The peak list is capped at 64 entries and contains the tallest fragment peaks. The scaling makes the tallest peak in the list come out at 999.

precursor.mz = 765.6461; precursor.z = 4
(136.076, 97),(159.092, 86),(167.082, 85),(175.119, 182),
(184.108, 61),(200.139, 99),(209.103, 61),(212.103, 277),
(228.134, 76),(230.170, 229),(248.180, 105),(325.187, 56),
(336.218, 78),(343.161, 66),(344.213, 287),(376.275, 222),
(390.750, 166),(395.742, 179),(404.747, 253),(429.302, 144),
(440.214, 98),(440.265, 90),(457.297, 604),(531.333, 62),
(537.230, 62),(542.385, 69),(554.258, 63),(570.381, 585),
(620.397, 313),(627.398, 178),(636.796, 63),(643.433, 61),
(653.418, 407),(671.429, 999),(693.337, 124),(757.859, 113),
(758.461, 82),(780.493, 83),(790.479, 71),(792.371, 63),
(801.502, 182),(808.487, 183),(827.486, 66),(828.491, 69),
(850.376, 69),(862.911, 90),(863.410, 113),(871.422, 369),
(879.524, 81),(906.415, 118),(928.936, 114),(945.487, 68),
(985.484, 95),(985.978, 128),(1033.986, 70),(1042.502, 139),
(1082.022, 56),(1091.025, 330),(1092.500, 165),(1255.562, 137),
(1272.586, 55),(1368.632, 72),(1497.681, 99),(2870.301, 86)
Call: [TMT6plex]-NIITHAPNLDNIELYWNSYNNRR, confident, 99%
Modifications: a TMT 6/10/11-plex tag on the N-terminus; Chemical formula: C133[13C]4H208N39[15N]O40; Theoretical neutral mass: 3058.5576 Da; Precursor error: -0.8 ppm; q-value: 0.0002; Species: Homo sapiens; Measured neutral mass: 3058.555 Da; Order taken from the database: N11-I12, Y15-R22
Fragment assignments:
- immonium Y, 136.076
- immonium W, 159.092
- y1, 175.119
- PN-CO internal, 184.108
- NL-CO internal, 200.139
- HA internal, 209.103
- PN internal, 212.103
- NL internal, 228.134
- cleaved tag, 230.170
- PNL internal, 325.187
- NLD internal, 343.161
- b1, 344.213
- b5-H2O^2+, 395.742
- b5^2+, 404.747
- a2, 429.302
- PNLD internal, 440.214
- b6^2+, 440.265
- b2, 457.297
- a3, 542.385
- PNLDN internal, 554.258
- b3, 570.381
- y9^2+, 636.796
- a4, 643.433
- b4-H2O, 653.418
- b4, 671.429
- y10^2+, 693.337
- y11^2+, 757.859
- a5, 780.493
- b5-H2O, 790.479
- y6-NH3, 792.371
- b5, 808.487
- y13-NH3^2+, 862.911
- y13-NH3^2+ isotope, 863.410
- y13^2+, 871.422
- b6, 879.524
- y7-NH3, 906.415
- y14^2+, 928.936
- y15^2+, 985.484
- y15^2+ isotope, 985.978
- y16-NH3^2+, 1033.986
- y16^2+, 1042.502
- y17-H2O^2+, 1082.022
- y17^2+, 1091.025
- y8-NH3, 1092.500
- y9-NH3, 1255.562
- y9, 1272.586
- y10-NH3, 1368.632
- y11-NH3, 1497.681

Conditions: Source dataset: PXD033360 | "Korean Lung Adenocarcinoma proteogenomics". Species: Homo sapiens. Sample details: material: lung tissue; clinical group: never-smoker lung adenocarcinoma without EGFR or ALK alteration; extract: tryptic peptides, high-pH reversed-phase fraction, global proteome; fraction: 10. The digesting enzyme was trypsin. Spectra were recorded on Q Exactive using HCD fragmentation.